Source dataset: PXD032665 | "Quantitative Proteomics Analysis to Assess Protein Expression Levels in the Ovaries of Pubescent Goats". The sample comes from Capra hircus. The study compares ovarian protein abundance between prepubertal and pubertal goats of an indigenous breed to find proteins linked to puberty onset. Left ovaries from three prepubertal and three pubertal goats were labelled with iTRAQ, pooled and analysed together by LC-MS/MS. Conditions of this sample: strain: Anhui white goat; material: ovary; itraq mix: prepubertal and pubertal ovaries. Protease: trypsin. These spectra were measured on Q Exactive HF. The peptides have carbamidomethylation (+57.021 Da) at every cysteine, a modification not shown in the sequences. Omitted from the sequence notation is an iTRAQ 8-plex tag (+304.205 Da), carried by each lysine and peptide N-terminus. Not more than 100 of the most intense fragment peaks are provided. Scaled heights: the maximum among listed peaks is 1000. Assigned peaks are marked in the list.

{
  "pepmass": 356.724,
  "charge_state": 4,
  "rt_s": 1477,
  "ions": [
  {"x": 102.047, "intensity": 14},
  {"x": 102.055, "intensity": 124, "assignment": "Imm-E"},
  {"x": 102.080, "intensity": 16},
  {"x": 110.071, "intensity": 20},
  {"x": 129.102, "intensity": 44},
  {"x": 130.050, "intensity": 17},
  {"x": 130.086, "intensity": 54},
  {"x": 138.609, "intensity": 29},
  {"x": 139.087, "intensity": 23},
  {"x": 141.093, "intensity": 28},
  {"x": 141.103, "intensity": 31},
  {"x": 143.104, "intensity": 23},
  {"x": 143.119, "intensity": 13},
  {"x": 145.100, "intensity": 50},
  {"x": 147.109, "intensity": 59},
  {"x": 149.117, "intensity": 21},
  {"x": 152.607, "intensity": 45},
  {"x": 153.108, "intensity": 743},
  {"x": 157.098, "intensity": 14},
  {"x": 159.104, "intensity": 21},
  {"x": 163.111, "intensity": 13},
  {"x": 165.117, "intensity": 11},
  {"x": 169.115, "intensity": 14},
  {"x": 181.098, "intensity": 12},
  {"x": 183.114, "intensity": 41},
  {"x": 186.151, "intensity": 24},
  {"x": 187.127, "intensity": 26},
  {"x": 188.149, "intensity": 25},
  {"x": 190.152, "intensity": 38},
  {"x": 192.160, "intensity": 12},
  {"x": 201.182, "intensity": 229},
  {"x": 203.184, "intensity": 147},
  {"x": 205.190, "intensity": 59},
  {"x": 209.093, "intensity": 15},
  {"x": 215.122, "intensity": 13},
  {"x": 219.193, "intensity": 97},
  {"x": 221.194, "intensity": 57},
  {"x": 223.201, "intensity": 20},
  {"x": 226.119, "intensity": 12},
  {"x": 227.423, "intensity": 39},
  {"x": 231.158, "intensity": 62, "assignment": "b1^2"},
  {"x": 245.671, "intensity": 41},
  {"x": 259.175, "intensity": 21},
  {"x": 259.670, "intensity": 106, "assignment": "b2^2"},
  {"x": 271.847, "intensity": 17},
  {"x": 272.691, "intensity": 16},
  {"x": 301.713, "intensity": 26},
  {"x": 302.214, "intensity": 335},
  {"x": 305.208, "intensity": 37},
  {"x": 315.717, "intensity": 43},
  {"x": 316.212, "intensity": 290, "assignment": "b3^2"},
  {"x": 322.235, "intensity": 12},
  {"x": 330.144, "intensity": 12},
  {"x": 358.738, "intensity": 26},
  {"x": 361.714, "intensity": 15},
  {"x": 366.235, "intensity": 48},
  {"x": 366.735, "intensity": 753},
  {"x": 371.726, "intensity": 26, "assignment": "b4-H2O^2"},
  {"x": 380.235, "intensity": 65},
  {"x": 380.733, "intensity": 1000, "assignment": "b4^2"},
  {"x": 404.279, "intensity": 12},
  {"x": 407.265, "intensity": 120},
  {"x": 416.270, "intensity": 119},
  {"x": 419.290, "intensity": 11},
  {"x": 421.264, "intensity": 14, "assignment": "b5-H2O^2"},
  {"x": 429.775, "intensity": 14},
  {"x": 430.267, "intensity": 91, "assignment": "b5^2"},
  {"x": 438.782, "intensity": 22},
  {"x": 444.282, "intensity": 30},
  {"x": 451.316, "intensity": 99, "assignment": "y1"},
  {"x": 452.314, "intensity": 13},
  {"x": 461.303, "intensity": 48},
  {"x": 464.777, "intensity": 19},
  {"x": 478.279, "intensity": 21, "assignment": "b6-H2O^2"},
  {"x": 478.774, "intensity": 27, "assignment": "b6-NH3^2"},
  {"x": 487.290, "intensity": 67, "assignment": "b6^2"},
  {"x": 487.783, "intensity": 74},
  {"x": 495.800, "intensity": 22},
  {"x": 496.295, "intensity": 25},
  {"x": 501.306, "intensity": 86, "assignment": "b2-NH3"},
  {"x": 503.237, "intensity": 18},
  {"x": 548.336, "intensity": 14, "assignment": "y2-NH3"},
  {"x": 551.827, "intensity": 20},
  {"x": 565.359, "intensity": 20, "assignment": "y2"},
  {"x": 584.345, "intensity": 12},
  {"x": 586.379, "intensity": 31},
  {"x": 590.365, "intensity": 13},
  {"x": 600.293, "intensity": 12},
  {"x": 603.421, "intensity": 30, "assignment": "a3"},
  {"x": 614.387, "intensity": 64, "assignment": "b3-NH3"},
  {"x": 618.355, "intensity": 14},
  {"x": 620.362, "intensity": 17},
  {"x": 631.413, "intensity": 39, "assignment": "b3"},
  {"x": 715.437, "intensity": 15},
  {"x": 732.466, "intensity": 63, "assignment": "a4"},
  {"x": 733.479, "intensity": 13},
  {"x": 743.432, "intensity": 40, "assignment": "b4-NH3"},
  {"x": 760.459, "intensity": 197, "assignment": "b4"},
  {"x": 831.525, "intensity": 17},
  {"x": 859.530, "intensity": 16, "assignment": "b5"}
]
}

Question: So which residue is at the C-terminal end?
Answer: Lysine [K].

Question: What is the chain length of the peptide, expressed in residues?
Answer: It has 7 residues.

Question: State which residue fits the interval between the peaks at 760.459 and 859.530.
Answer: Observed 99.071, residue mass 99.068, matched to valine (V).

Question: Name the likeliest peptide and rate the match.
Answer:
1) RGLEVNK, almost certain